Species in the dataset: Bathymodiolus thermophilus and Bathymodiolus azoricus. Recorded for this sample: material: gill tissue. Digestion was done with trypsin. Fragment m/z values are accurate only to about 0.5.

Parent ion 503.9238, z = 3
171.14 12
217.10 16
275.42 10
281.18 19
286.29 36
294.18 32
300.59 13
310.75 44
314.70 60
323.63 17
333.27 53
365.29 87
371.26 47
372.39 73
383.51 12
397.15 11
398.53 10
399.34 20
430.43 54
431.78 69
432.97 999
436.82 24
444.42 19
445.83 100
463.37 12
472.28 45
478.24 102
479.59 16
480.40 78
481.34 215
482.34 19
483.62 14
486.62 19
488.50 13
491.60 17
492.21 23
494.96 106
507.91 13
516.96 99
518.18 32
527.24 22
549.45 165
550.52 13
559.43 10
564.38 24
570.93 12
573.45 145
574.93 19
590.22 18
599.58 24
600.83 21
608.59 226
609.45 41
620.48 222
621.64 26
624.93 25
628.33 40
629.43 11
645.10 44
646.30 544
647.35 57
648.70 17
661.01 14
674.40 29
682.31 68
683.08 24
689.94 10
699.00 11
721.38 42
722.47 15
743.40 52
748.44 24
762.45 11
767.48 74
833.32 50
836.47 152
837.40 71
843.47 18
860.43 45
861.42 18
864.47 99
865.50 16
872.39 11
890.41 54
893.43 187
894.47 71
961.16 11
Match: KADDSEPFAALAFK
Confidence: confident
Mods: none
Theoretical neutral mass: 1508.7511 Da
Error: -1.0 ppm
Bond coverage: 7 of 13
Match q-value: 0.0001
Residues the ladder does not order: K1-E6, F13-K14
Peak identities: y2 (294.18), y3 (365.29), b7(2+) (372.39), y8(2+) (432.97), b8(2+) (445.83), y4 (478.24), b9(2+) (481.34), b10(2+) (516.96), y5 (549.45), y5 iso1 (550.52), b11(2+) (573.45), b12(2+) (608.59), y6 (620.48), y6 iso1 (621.64), b6-H2O (628.33), b6-H2O iso1 (629.43), b6 (646.30), b6 iso1 (647.35), b7 (743.40), y7 (767.48), y8 (864.47), y8 iso1 (865.50), b8 (890.41)